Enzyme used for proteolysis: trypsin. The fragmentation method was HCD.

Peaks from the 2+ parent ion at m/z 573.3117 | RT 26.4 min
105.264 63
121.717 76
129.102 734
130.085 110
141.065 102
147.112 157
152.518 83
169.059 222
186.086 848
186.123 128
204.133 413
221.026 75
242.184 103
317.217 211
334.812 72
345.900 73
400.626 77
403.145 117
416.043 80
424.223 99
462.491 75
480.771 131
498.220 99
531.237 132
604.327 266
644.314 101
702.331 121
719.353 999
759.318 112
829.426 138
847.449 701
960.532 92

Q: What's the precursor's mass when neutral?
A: 1144.609 Da, which is the difference m/z − 1.00728 multiplied by 2.

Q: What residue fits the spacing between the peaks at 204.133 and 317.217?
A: For a gap of 113.084, the match is leucine or isoleucine (L/I), with residue mass 113.084.

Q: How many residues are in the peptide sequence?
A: Number of residues: 11.

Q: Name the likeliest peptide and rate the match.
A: ANIKN[Deamidated]GTELGK
Reliability: confident

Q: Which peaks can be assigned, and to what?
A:
129.102	y1-18
130.085	y1-17
147.112	y1
169.059	b2-17
186.086	b2
186.123	y2-18
204.133	y2
242.184	internal IK
317.217	y3
403.145	internal N[Deamidated]GTE
424.223	y8^2+
480.771	y9^2+
604.327	y6
702.331	y7-17
719.353	y7
847.449	y8
960.532	y9